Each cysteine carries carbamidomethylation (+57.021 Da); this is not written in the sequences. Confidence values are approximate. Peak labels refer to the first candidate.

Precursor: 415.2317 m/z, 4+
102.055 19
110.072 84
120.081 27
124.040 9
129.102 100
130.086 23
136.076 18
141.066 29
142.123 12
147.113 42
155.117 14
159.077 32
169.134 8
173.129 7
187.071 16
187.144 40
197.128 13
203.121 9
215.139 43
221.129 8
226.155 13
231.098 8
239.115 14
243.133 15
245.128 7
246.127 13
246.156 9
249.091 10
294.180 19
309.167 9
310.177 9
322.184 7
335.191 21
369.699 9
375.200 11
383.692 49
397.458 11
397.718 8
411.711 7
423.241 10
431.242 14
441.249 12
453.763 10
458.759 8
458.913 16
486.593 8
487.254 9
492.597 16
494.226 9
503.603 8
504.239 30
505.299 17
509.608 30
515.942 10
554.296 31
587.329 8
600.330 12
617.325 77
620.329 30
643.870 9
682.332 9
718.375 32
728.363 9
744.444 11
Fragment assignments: 129.102 -> y1-H2O, 215.139 -> a2, 147.113 -> y1, 620.329 -> y6, 130.086 -> y1-NH3, 335.191 -> y3, 102.055 -> immonium E, 505.299 -> y5, 243.133 -> b2, 423.241 -> y8^2+, 643.870 -> y12^2+, 587.329 -> y11^2+, 458.759 -> y9^2+
Assignment: IEELKEAPKN(deam)GISTK
Chance of being right: 0.99
Modifications: deamidation on N10 | Molecular formula: C72H124N18O26 | Bond coverage: 9 of 14 | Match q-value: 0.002 | Order taken from the database: I1-E2, K5-E6, P8-K9, G11-I12, S13-T14

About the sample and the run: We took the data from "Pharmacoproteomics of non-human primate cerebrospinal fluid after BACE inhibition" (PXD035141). The sample was prepared from Macaca mulatta. The sample: material: cerebrospinal fluid. Proteolysis: trypsin. Spectra were acquired by HCD fragmentation; the instrument was Q Exactive.